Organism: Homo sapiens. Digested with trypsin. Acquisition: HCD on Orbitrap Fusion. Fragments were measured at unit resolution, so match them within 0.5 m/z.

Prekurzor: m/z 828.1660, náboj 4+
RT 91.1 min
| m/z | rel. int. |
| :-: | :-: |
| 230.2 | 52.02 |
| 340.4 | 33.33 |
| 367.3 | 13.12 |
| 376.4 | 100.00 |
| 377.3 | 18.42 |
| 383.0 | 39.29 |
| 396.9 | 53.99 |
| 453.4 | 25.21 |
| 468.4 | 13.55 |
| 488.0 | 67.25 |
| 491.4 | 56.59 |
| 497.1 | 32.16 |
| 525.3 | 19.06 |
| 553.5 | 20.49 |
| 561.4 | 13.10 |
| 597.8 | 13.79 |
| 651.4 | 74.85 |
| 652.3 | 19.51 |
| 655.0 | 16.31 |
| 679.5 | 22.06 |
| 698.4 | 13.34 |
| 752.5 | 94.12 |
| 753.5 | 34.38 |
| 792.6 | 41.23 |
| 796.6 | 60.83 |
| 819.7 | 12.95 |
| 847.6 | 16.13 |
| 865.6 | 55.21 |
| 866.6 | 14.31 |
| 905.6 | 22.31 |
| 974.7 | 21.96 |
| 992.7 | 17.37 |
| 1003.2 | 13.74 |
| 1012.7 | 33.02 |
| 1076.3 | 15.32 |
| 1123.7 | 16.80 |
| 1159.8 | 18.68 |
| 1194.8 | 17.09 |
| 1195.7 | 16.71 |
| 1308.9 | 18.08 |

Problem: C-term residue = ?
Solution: Lysine, i.e. K.

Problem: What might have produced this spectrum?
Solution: [TMT6plex]-HTGPGLLSMANSGPNTNGSQFFLTC[Carbamidomethyl]DK[TMT6plex]
Confidence: near certain, 99%

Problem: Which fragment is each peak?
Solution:
376.4: y1
491.4: y2
651.4: y3
752.5: y4
865.6: y5
1012.7: y6
367.3: b1
468.4: b2
525.3: b3
679.5: b5
340.4: b5²⁺
792.6: b6
396.9: b6²⁺
905.6: b7
453.4: b7²⁺
497.1: b8²⁺
1123.7: b9
1194.8: b10
597.8: b10²⁺
1308.9: b11
655.0: b11²⁺
698.4: b12²⁺
1076.3: b20²⁺
847.6: y5-H2O
974.7: b8-H2O
1003.2: b19-H2O²⁺
992.7: b8 or y16-H2O²⁺
1159.8: y7 or y19²⁺
377.3: y1 13C
652.3: y3 13C
753.5: y4 13C
866.6: y5 13C

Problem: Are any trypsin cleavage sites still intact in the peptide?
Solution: No.

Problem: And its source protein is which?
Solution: Peptidyl-prolyl cis-trans isomerase E (PPIE, Q9UNP9), residues 228 to 254.

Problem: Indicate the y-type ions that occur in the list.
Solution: y1, y2, y3, y4, y5 and y6.